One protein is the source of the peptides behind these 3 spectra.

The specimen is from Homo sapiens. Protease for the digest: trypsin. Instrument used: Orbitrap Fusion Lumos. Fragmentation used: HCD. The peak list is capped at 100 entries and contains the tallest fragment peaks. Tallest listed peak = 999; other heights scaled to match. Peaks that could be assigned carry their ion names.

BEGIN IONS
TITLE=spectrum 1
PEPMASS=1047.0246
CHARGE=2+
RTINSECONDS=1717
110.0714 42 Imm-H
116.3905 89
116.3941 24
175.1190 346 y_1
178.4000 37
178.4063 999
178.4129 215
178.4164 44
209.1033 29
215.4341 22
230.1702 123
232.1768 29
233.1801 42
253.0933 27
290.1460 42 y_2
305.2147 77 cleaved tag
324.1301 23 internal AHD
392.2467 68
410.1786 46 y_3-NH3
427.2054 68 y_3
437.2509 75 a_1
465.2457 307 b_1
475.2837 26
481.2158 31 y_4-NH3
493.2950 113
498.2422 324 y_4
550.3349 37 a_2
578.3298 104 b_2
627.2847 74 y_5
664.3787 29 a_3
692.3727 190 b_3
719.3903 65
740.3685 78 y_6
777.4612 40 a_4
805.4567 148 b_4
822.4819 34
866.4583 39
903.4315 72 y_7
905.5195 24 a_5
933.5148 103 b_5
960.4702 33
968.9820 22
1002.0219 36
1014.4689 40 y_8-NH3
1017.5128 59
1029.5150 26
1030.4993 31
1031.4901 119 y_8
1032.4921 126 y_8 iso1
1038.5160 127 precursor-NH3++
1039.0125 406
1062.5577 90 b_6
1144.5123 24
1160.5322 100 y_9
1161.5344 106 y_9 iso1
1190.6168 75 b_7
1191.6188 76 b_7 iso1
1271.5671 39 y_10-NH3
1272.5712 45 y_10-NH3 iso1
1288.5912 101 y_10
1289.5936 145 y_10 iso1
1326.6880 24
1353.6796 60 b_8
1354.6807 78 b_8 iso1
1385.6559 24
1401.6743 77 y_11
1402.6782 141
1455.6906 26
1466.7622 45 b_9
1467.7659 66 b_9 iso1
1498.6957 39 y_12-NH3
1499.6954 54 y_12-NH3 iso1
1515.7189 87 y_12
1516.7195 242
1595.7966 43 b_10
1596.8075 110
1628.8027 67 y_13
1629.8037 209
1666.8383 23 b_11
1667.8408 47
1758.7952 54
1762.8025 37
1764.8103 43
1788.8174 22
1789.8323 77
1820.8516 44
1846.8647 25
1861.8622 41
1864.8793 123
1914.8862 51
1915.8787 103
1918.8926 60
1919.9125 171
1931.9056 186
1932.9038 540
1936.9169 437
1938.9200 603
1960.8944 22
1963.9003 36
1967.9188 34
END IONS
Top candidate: (tmtpro)-C(cam)LNLQEQYLEAHDR
Confidence: 0.99
Alternatives: none

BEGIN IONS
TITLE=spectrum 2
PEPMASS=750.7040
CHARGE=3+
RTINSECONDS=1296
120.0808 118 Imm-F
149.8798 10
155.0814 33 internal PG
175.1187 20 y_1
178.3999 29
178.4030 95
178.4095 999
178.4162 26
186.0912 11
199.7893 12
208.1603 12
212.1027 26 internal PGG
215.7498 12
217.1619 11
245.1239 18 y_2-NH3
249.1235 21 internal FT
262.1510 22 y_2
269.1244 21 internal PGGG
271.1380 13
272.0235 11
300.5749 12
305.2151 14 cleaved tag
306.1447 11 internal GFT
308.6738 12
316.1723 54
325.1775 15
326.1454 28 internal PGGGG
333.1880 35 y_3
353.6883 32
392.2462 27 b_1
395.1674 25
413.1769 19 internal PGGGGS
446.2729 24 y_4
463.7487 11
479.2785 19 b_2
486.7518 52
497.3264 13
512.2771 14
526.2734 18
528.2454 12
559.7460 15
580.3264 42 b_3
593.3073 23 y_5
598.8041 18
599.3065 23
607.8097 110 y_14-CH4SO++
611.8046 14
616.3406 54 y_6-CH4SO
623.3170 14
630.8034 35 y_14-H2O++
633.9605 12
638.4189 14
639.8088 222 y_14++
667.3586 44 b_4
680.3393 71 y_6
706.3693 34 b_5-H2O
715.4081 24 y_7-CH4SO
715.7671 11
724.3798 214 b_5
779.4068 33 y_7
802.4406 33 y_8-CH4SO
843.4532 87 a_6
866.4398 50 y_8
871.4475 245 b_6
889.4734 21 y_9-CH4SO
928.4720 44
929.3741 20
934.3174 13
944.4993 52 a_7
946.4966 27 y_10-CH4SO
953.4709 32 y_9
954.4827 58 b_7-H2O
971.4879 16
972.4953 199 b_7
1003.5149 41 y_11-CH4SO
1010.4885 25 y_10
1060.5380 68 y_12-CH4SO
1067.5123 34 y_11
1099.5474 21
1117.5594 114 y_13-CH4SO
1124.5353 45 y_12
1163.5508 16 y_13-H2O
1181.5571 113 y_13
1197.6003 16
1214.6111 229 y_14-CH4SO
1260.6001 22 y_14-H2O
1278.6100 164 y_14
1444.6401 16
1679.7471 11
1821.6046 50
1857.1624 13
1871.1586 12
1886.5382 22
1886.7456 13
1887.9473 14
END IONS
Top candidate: (tmtpro)-SSTSGFTPGGGGSSVSM(ox)IASR
Confidence: 0.99
Alternatives: none

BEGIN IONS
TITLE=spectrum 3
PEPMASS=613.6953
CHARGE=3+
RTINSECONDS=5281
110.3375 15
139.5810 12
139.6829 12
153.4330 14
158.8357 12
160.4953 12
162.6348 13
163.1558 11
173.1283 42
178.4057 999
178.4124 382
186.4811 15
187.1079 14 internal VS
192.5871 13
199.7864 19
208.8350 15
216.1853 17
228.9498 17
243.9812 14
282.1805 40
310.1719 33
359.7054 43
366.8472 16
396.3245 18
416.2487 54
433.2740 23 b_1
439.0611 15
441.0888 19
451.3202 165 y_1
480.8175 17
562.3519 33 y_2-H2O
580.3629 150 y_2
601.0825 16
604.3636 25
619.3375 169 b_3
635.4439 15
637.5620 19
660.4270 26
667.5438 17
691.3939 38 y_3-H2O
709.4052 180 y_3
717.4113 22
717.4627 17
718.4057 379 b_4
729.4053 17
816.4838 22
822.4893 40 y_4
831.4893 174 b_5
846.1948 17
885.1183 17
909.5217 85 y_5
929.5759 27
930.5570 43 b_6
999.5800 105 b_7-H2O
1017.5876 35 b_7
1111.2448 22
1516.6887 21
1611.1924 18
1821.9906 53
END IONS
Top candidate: (tmtpro)-QGEVIVSIEEK(tmtpro)
Confidence: 0.99
Alternatives: none

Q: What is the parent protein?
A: Nuclear autoantigenic sperm protein (NASP, P49321).

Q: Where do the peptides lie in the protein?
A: QGEVIVSIEEK (263-273), CLNLQEQYLEAHDR (568-581), SSTSGFTPGGGGSSVSMIASR (677-697).

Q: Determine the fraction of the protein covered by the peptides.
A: covered=46; length=788 residues; coverage=6%